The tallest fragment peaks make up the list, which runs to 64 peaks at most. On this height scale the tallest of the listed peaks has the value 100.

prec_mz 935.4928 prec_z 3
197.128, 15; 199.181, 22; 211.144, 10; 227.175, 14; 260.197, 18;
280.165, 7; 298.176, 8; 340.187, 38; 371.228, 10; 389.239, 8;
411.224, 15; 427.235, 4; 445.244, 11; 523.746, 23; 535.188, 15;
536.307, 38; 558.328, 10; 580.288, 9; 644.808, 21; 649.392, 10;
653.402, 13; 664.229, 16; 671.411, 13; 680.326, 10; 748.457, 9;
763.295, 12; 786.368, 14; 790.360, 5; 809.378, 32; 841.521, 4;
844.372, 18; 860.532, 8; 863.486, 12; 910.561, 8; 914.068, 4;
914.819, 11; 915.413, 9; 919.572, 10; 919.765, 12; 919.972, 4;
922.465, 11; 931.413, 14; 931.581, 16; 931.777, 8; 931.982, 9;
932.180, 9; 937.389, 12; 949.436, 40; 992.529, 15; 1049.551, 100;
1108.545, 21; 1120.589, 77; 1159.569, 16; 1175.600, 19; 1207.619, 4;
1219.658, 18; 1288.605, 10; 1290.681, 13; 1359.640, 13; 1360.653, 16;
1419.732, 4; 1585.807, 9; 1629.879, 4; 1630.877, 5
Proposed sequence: LIPVTFPEDYPLEAVAGEDVLFEIK (confidence 99%)
Mods: none
Matched intensity: 54%
Backbone bonds with an ion: 15 of 24
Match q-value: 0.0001
Protein: Trigger factor (tig, Q55511)
Location: 228-252
Protein's organism: Synechocystis sp.
Stretches of unproven order: P3-F6, P7-Y10, P11-L12, I24-K25
Peaks accounted for:
197.128, 15 int PV; 199.181, 22 a2; 211.144, 10 int IP; 227.175, 14 b2; 260.197, 18 y2;
280.165, 7 int PVT-H2O; 298.176, 8 int PVT; 340.187, 38 int PLE; 371.228, 10 y3-H2O; 389.239, 8 y3;
411.224, 15 int PLEA; 427.235, 4 ?; 445.244, 11 int PVTF; 523.746, 23 ?; 535.188, 15 ?;
536.307, 38 y4; 558.328, 10 ?; 580.288, 9 ?; 644.808, 21 ?; 649.392, 10 y5;
653.402, 13 b6-H2O; 664.229, 16 ?; 671.411, 13 b6; 680.326, 10 ?; 748.457, 9 y6;
763.295, 12 ?; 786.368, 14 ?; 790.360, 5 ?; 809.378, 32 ?; 841.521, 4 ?;
844.372, 18 ?; 860.532, 8 ?; 863.486, 12 y7; 910.561, 8 ?; 914.068, 4 ?;
914.819, 11 ?; 915.413, 9 ?; 919.572, 10 ?; 919.765, 12 ?; 919.972, 4 ?;
922.465, 11 ?; 931.413, 14 ?; 931.581, 16 ?; 931.777, 8 ?; 931.982, 9 ?;
932.180, 9 ?; 937.389, 12 ?; 949.436, 40 ?; 992.529, 15 y8; 1049.551, 100 y9;
1108.545, 21 ?; 1120.589, 77 y10; 1159.569, 16 ?; 1175.600, 19 b10; 1207.619, 4 ?;
1219.658, 18 y11; 1288.605, 10 ?; 1290.681, 13 y12; 1359.640, 13 ?; 1360.653, 16 ?;
1419.732, 4 y13; 1585.807, 9 b14; 1629.879, 4 y15; 1630.877, 5 y15 isotope

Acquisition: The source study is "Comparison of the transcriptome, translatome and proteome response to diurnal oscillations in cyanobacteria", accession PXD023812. The sample was taken from Synechocystis sp. PCC 6803 substr. GT-I. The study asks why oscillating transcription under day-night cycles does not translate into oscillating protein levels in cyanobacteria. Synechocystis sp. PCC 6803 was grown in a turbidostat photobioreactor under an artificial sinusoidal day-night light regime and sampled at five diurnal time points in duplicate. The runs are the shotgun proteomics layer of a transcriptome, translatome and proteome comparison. Proteins were cut into peptides with trypsin. Fragmentation by HCD; spectra measured on Q Exactive HF.